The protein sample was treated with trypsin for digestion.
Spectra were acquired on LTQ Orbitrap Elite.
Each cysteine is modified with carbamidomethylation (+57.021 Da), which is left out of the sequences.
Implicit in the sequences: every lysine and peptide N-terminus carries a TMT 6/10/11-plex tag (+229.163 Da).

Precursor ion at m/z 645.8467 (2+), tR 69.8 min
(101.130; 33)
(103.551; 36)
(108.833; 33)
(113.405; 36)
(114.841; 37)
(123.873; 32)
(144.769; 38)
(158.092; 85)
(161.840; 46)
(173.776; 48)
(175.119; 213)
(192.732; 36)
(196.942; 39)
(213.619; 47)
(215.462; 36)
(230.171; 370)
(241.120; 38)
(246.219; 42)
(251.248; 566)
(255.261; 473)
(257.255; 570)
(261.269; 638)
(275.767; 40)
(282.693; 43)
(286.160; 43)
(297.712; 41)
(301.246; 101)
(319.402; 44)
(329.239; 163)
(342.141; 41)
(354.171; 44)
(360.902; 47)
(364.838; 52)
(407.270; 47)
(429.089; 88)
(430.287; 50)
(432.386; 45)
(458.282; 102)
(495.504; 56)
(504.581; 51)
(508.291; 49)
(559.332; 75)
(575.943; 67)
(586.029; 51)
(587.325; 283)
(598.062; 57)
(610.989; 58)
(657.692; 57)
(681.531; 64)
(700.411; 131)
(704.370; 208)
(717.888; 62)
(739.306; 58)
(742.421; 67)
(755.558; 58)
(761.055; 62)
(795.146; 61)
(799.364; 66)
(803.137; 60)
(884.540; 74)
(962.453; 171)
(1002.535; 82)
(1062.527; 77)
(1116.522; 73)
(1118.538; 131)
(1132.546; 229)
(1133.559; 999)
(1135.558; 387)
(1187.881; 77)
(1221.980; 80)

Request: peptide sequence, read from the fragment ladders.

The precursor at m/z 645.8467 with charge 2+ has a neutral mass of 1289.679 Da.

y ions, from the C-terminus, starting at water plus a proton (19.018):
y1 175.119: +156.101 = R
y ion 704.370: +529.251 = an unassigned stretch
y ion 962.453: +258.083 = a gap consistent with E + E
Remaining mass between the last y ion and MH+: 328.23 = V with the terminal +229.16

b series read N-terminus first; origin at a proton (1.007):
b1 329.239: +328.232 = V with the terminal +229.16
b2 458.282: +129.043 = E
b3 587.325: +129.043 = E
b4 700.411: +113.086 = L/I
b ion 1002.535: +302.124 = an unassigned stretch
Last b -> MH+ - H2O (whole peptide): 270.14 = a mass that would fit N + R

Between the cleavages of b 1002.535 and y 175.119, by the precursor mass: 114.04 = N

What the steps support is VEEL<gap 302.124>NR; they leave the rest open. Any L could be I.

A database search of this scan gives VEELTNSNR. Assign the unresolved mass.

- TNS: calculated 302.123, observed 302.124
Calculated mass 1289.678 Da; observed 1289.679 Da.

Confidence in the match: firm, 98%
Explained peaks: {"230.171": "tag ion", "587.325": "b3", "175.119": "y1", "704.370": "y6", "962.453": "y8", "329.239": "b1", "700.411": "b4", "458.282": "b2", "301.246": "a1", "158.092": "y1-NH3", "1002.535": "b7", "559.332": "a3", "430.287": "a2"}